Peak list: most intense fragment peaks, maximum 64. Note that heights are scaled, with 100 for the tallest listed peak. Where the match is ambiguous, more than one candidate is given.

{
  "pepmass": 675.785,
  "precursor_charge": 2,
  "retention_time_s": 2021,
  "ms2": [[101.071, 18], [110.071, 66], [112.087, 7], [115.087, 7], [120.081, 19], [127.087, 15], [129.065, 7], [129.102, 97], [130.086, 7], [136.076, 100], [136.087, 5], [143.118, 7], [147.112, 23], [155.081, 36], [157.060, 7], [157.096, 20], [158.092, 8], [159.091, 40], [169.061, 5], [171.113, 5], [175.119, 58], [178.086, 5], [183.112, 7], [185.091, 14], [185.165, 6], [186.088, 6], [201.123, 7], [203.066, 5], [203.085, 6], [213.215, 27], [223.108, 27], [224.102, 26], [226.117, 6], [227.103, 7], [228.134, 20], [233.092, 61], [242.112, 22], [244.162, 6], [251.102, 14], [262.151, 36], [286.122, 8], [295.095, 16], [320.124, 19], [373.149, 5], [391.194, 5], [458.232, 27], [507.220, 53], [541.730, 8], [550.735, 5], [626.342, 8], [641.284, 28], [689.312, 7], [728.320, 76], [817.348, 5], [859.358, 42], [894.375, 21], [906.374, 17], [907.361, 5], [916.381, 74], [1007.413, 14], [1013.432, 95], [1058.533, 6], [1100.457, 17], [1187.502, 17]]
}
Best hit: YSSPGMSSYESR 99%
Elemental formula: C56H83N15O22S | Cleavages seen: 10 of 11 | Species: Dreissena polymorpha | Measured neutral mass: 1349.555 Da
Labelled peaks: 112.087 [immonium R-NH3], 127.087 [int(PG-CO)], 136.076 [immonium Y], 155.081 [int(PG)], 157.096 [int(SP-CO)], 158.092 [y(1)-NH3], 175.119 [y(1)], 185.091 [int(SP)], 223.108 [a(2)], 224.102 [int(SPG-H2O)], 233.092 [b(2)-H2O], 242.112 [int(SPG)], 251.102 [b(2)], 262.151 [y(2)], 286.122 [int(PGM)], 320.124 [b(3)-H2O], 391.194 [y(3)], 507.220 [y(9)++], 541.730 [y(10)-H2O++], 550.735 [y(10)++], 641.284 [y(5)], 728.320 [y(6)], 859.358 [y(7)], 916.381 [y(8)], 1013.432 [y(9)], 1100.457 [y(10)], 1187.502 [y(11)]

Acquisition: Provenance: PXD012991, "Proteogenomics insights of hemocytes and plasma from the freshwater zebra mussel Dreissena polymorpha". Species of origin: Dreissena polymorpha. Protease used: trypsin. Mass spectrometer: Q Exactive.